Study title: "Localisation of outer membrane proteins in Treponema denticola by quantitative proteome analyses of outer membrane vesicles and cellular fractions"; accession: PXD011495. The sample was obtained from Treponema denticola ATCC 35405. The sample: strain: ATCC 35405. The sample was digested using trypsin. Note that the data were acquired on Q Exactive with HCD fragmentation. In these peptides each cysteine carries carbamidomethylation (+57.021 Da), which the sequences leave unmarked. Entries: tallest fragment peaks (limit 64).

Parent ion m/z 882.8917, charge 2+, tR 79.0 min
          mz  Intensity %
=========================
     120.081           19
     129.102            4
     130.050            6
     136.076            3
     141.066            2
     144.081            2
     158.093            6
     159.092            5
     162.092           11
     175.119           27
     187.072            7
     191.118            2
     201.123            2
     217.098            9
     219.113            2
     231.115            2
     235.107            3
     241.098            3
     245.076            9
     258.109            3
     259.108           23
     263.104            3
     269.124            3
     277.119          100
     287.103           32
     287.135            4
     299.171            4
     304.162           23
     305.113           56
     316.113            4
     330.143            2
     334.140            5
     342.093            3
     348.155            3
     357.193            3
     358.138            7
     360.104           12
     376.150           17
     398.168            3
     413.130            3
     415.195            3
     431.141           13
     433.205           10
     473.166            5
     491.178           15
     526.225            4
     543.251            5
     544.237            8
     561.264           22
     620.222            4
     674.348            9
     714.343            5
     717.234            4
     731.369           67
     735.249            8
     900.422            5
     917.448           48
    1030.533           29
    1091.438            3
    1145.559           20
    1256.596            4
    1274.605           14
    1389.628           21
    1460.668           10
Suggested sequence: (+42.01)-DFADEDLWGIQEER
P(correct): 80%
Matched peaks:
- imm F, 120.081
- a1, 130.050
- y1-NH3, 158.093
- imm W, 159.092
- y1, 175.119
- int(AD), 187.072
- int(FA-CO), 191.118
- int(FA), 219.113
- int(DE), 245.076
- int(QE), 258.109
- a2, 277.119
- b2-H2O, 287.103
- y2-NH3, 287.135
- int(GIQ), 299.171
- y2, 304.162
- b2, 305.113
- int(ADE), 316.113
- int(FAD), 334.140
- int(DED-H2O), 342.093
- a3, 348.155
- int(LWG), 357.193
- b3-H2O, 358.138
- int(DED), 360.104
- b3, 376.150
- y3-H2O, 415.195
- int(ADED), 431.141
- y3, 433.205
- b4-H2O, 473.166
- b4, 491.178
- y4-H2O, 543.251
- y4-NH3, 544.237
- y4, 561.264
- b5, 620.222
- y5, 674.348
- y6-NH3, 714.343
- b6-H2O, 717.234
- y6, 731.369
- b6, 735.249
- y7-NH3, 900.422
- y7, 917.448
- y8, 1030.533
- b9, 1091.438
- y9, 1145.559
- y10-H2O, 1256.596
- y10, 1274.605
- y11, 1389.628
- y12, 1460.668